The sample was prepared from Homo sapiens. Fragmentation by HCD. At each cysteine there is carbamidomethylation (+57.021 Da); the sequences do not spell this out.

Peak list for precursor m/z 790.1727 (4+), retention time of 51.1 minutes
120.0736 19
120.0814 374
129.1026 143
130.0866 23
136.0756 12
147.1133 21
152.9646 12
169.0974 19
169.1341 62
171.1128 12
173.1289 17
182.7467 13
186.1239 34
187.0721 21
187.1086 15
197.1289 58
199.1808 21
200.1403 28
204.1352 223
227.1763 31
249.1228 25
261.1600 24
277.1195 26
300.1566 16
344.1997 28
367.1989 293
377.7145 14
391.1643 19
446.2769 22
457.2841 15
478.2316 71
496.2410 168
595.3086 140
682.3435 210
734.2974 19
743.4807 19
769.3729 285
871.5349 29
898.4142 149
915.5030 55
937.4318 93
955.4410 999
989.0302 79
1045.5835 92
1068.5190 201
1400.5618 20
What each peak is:
ion	m/z
y1	147.1133
y2	204.1352
y3	367.1989
y4	496.2410
y5	595.3086
y6	682.3435
y7	769.3729
y8	898.4142
y9	955.4410
y10	1068.5190
b2	200.1403
b17^2+	915.5030
b18^2+	989.0302
b19^2+	1045.5835
y1-18	129.1026
y1-17	130.0866
y2-18	186.1239
y2-17	187.1086
y4-18	478.2316
y9-18	937.4318
internal-AP	169.0974
internal-PV-28	169.1341
internal-VA	171.1128
internal-GE	187.0721
internal-PV	197.1289
internal-LL-28	199.1808
internal-LL	227.1763
internal-IF	261.1600
internal-LGE	300.1566
internal-PVF	344.1997
internal-PVFL	457.2841
immonium F	120.0814
immonium Y	136.0756
Best hit: AKPNIFHKDPDVTVAPVFLLGESSVEYGK
Estimated probability: 90%
Other possibilities: none
Precursor mass error: +3.8 ppm
From protein: Fatty acid desaturase 3 (FADS3, Q9Y5Q0)
Residues: 224-252
Observed mass: 3156.662 Da